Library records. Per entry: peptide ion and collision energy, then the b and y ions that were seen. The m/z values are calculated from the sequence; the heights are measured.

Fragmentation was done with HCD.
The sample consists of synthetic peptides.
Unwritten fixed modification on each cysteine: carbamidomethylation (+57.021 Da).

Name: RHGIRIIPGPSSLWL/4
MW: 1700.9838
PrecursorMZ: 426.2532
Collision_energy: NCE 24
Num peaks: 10
132.102 51 y1
282.852 3 b7+++
318.181 13 y2
366.561 2 b10+++
423.775 19 b7++
500.812 66 b9++
524.304 13 b14+++
592.854 11 b11++
636.370 88 b12++
692.912 100 b13++

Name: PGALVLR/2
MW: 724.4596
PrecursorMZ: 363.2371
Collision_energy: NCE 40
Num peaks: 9
155.081 45 b2
175.119 68 y1
226.119 21 b3
288.203 15 y2
339.203 3 b4
387.271 18 y3
500.355 14 y4
571.393 20 y5
628.414 100 y6

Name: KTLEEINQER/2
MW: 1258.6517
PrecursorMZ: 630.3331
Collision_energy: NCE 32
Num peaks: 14
175.119 29 y1
230.150 20 b2
304.162 5 y2
343.234 9 b3
432.220 10 y3
472.277 7 b4
546.263 36 y4
601.319 9 b5
659.347 34 y5
714.403 6 b6
788.390 57 y6
917.432 82 y7
1030.516 100 y8
1131.564 98 y9

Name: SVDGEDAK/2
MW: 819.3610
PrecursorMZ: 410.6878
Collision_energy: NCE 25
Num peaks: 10
147.113 2 y1
187.108 23 b2
218.150 10 y2
302.135 2 b3
333.177 4 y3
367.172 2 y7++
462.219 1 y4
519.241 15 y5
634.268 100 y6
733.336 2 y7

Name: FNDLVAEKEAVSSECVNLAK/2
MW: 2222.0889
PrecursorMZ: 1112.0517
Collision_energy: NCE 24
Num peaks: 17
218.150 21 y2
331.234 15 y3
377.146 22 b3
445.277 29 y4
490.230 33 b4
920.451 19 y8
923.983 38 y17++
1003.480 33 b18++
1007.483 100 y9
1046.515 31 b9
1106.551 32 y10
1117.552 26 b10
1177.588 30 y11
1216.621 74 b11
1306.631 32 y12
1563.768 27 y14
1634.805 33 y15

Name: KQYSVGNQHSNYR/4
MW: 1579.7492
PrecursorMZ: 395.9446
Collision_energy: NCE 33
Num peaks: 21
175.119 22 y1
254.132 3 b4++
257.161 7 b2
338.182 14 y2
338.662 27 y5++
348.174 2 b9+++
402.691 5 y6++
420.224 20 b3
452.225 19 y3
453.227 4 b8++
459.712 9 y7++
488.223 57 y8++
507.256 43 b4
537.757 7 y9++
539.257 100 y4
581.273 1 y10++
606.325 2 b5
676.316 64 y5
804.375 10 y6
918.418 1 y7
975.439 2 y8

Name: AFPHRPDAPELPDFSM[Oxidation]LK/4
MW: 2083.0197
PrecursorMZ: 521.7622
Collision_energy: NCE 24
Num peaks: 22
147.113 6 y1
219.113 6 b2
260.197 6 y2
321.170 3 y5++
407.232 2 y3
427.210 100 y7++
446.725 4 b8++
483.752 3 y8++
494.264 12 y4
559.773 93 b10++
609.326 2 b5
616.315 70 b11++
622.645 5 y16+++
641.333 19 y5
722.354 10 b13++
738.358 2 y13++
756.360 20 y6
821.405 1 b7
853.412 29 y7
892.442 3 b8
1118.538 6 b10
1231.622 1 b11

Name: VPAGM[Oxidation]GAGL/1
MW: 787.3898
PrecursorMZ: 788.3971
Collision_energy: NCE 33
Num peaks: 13
189.123 10 y2
197.128 35 b2
268.166 12 b3
317.182 16 y4
325.187 22 b4
464.217 9 y5
472.222 28 b5
521.239 14 y6
529.244 14 b6
592.276 5 y7
600.281 29 b7
657.302 17 b8
689.329 100 y8

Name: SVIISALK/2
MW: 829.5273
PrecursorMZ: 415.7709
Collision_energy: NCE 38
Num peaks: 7
147.113 100 y1
187.108 55 b2
260.197 75 y2
331.234 32 y3
418.266 92 y4
531.350 50 y5
644.434 62 y6

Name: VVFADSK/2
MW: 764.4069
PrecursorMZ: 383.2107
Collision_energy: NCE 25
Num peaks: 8
147.113 6 y1
199.144 22 b2
234.145 20 y2
284.142 2 y5++
349.172 5 y3
420.209 9 y4
567.277 100 y5
666.346 19 y6

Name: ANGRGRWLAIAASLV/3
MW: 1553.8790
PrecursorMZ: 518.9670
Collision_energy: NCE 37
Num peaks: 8
118.086 42 y1
231.170 5 y2
491.770 16 b9++
548.312 22 b10++
583.831 44 b11++
619.349 53 b12++
662.865 100 b13++
719.407 9 b14++